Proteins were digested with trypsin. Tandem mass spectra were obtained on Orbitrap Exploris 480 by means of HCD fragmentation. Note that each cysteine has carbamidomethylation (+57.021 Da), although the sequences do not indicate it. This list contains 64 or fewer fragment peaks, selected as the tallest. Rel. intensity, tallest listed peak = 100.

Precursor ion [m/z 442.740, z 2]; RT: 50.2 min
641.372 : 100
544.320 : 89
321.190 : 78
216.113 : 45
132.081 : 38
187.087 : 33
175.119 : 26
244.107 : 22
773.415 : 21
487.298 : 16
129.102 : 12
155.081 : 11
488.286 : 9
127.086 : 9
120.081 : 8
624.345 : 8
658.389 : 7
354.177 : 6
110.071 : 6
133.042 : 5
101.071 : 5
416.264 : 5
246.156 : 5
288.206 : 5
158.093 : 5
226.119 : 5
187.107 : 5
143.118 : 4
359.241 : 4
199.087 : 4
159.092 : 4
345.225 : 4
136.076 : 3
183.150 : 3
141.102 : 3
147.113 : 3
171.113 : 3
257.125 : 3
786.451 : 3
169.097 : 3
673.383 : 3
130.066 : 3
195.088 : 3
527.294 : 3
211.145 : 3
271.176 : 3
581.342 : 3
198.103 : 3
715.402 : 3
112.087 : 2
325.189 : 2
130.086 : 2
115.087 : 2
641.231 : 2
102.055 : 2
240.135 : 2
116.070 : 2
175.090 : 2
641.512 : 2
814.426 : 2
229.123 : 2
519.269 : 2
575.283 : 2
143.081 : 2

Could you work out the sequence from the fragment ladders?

A neutral mass of 883.465 Da follows from the precursor at m/z 442.740 with charge 2+.

y ladder, starting at 19.018 for water plus a proton, read from the C-terminus:
y1 175.119: +156.101 = R
y2 288.206: +113.087 = L/I
y3 416.264: +128.058 = Q
y4 487.298: +71.034 = A
y5 544.320: +57.022 = G
y6 641.372: +97.052 = P
From the final y ion to the full peptide (MH+): 243.10 = possibly D + Q, or E + N, or G + W (order not shown)

These singly charged ions give only part of the sequence: [243.10]PGAQLR. Read L as L or I.

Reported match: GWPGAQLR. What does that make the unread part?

Gap 243.10 -> GW (243.101)
Calculated mass 883.466 Da; observed 883.465 Da.

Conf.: confident, 99%
Ions assigned:
* 101.07 = immonium Q
* 112.09 = immonium R-NH3
* 127.09 = int PG-CO
* 155.08 = int PG
* 158.09 = y1-NH3
* 159.09 = immonium W
* 175.12 = y1
* 216.11 = a2
* 226.12 = int PGA
* 244.11 = b2
* 257.13 = int GAQ
* 271.18 = y2-NH3
* 288.21 = y2
* 321.19 = y6^2+
* 354.18 = int PGAQ
* 416.26 = y3
* 487.30 = y4
* 527.29 = y5-NH3
* 544.32 = y5
* 624.35 = y6-NH3
* 641.37 = y6